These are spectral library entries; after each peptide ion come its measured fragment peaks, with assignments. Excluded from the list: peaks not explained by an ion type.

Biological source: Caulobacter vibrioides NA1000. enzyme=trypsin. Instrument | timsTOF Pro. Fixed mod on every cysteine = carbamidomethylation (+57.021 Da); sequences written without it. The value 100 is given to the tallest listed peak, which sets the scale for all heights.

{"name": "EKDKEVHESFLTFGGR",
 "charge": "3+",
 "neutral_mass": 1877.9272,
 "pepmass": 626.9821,
 "peaks": [[272.13, 1, "y_3-NH3"], [355.16, 1, "b_3-H2O"], [424.71, 2, "b_7-H2O++"], [489.74, 2, "b_8-NH3++"], [498.24, 2, "b_8++"], [532.75, 3, "b_9-H2O++"], [537.28, 5, "y_5"], [541.76, 3, "b_9++"], [583.97, 4, "y_15+++"], [606.28, 2, "b_10-H2O++"], [615.30, 6, "b_10++"], [630.30, 3, "b_5"], [650.36, 2, "y_6"], [713.36, 4, "b_12-H2O++"], [780.40, 1, "y_7-NH3"], [795.91, 2, "b_13++"], [875.46, 3, "y_15++"], [884.47, 4, "y_8"], [1150.56, 6, "y_10"], [1621.79, 7, "y_14"], [1878.94, 100, "precursor"]]}
Confidence: 0.99